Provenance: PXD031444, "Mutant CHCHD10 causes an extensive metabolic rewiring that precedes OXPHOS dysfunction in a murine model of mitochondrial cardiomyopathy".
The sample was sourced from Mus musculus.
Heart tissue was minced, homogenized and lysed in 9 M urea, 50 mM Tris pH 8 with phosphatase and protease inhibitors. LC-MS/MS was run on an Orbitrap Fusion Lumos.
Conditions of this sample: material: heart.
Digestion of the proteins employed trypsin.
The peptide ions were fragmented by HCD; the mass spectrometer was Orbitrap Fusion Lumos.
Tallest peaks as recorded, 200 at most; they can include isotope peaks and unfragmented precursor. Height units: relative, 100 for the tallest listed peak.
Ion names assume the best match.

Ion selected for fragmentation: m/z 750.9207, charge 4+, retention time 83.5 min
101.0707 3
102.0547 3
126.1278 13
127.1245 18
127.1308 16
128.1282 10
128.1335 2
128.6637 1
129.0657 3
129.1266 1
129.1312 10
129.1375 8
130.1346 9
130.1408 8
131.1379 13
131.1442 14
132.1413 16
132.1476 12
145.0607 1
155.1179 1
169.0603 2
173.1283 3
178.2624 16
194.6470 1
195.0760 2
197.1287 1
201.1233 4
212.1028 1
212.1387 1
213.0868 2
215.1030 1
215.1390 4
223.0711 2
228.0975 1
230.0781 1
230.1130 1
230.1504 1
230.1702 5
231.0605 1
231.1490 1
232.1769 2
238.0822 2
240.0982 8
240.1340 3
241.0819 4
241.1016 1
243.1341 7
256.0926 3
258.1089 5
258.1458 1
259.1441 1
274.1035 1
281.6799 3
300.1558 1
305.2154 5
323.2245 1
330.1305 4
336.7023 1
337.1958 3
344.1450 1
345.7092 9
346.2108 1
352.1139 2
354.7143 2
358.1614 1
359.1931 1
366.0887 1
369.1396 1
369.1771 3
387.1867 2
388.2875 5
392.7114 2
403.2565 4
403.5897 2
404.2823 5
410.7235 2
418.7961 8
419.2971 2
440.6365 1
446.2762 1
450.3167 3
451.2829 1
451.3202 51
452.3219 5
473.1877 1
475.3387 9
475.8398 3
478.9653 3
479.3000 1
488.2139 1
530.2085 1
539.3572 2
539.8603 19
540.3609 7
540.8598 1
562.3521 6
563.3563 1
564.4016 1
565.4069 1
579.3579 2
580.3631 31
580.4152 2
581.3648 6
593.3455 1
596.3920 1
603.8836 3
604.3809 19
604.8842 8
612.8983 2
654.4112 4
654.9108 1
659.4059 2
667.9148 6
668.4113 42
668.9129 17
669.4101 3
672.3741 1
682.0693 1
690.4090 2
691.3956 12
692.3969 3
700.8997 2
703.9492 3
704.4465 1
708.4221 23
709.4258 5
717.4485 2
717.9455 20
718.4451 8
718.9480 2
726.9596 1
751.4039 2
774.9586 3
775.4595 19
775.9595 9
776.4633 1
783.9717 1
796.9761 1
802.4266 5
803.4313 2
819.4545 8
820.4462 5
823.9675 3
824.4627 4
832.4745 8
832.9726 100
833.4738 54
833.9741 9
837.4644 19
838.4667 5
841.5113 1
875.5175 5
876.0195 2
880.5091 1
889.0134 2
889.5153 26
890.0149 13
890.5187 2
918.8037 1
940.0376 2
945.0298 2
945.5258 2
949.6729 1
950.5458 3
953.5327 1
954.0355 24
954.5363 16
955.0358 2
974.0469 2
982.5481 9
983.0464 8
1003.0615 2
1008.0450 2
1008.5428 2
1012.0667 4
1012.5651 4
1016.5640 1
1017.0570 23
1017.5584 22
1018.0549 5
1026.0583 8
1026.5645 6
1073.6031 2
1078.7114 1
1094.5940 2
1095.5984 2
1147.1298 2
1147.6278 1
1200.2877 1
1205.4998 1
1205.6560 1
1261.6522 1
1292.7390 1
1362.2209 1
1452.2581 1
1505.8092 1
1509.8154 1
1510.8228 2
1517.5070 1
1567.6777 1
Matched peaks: 451.32 (y1 +K(+304.21)), 580.36 (y2 +E), 708.42 (y3 +Q), 354.71 (y3 2+), 837.46 (y4 +E), 950.55 (y5 +L), 1094.59 (y7 +GS), 404.28 (b1 +(+304.21)-V), 418.80 (b2 2+ +K(+304.21)), 949.67 (b3 +L), 475.34 (b3 2+), 1078.71 (b4 +E), 539.86 (b4 2+), 604.38 (b5 2+ +Q(+0.98)), 668.41 (b6 2+ +Q), 717.95 (b7 2+ +V), 775.46 (b8 2+ +D), 832.97 (b9 2+ +D), 889.52 (b10 2+ +L), 954.04 (b11 2+ +E), 982.55 (b12 2+ +G), 1026.06 (b13 2+ +S), 1147.13 (b15 2+ +LE), 562.35 (y2-H2O), 281.68 (y2-H2O 2+), 690.41 (y3-H2O), 691.40 (y3-NH3), 345.71 (y3-H2O 2+), 819.45 (y4-H2O), 410.72 (y4-NH3 2+), 659.41 (b6-H2O 2+), 823.97 (b9-H2O 2+), 824.46 (b9-NH3 2+), 880.51 (b10-H2O 2+), 945.03 (b11-H2O 2+), 1017.06 (b13-H2O 2+), 1073.60 (b14-H2O 2+), 145.06 (int GS), 173.13 (int SL-CO), 201.12 (int SL), 215.10 (int VD), 215.14 (int LE-CO), 230.11 (int Q(+0.98)Q-CO), 231.06 (int DD), 240.13 (int GSL-H2O), 243.13 (int LE), 256.09 (int EGS-H2O), 258.11 (int Q(+0.98)Q), 258.15 (int GSL), 274.10 (int EGS), 300.16 (int LEG), 330.13 (int VDD), 344.15 (int DDL), 358.16 (int DLE), 387.19 (int LEGS), 473.19 (int DDLE), 101.07 (Q immonium), 102.05 (E immonium), 305.22 (intact tag), 126.13 (tag reporter), 127.12 (tag reporter), 127.13 (tag reporter), 128.13 (tag reporter), 128.13 (tag reporter), 129.13 (tag reporter), 129.13 (tag reporter), 129.14 (tag reporter), 130.13 (tag reporter), 130.14 (tag reporter), 131.14 (tag reporter), 131.14 (tag reporter), 132.14 (tag reporter), 132.15 (tag reporter), 346.21 (y3-H2O 2+ M+1), 419.30 (b2 2+ M+1), 452.32 (y1 M+1), 475.84 (b3 2+ M+1), 540.36 (b4 2+ M+1), 540.86 (b4 2+ M+2), 563.36 (y2-H2O M+1), 581.36 (y2 M+1), 604.88 (b5 2+ M+1), 668.91 (b6 2+ M+1), 669.41 (b6 2+ M+2), 692.40 (y3-NH3 M+1), 709.43 (y3 M+1), 718.45 (b7 2+ M+1), 718.95 (b7 2+ M+2), 775.96 (b8 2+ M+1), 776.46 (b8 2+ M+2), 833.47 (b9 2+ M+1), 833.97 (b9 2+ M+2), 838.47 (y4 M+1), 890.01 (b10 2+ M+1), 890.52 (b10 2+ M+2), 945.53 (b11-H2O 2+ M+1), 954.54 (b11 2+ M+1), 955.04 (b11 2+ M+2), 983.05 (b12 2+ M+1), 1017.56 (b13-H2O 2+ M+1), 1018.05 (b13-H2O 2+ M+2), 1026.56 (b13 2+ M+1), 1095.60 (y7 M+1), 1147.63 (b15 2+ M+1)
Rank 1: (+304.21)-VK(+304.21)LEQ(+0.98)QVDDLEGSLEQEK(+304.21)
Match probability: 0.80
Not ruled out: (+304.21)-VK(+304.21)LEQQ(+0.98)VDDLEGSLEQEK(+304.21) (prob. 0.20)
Same sequence; the site is what is uncertain.
Observed mass: 2999.654 Da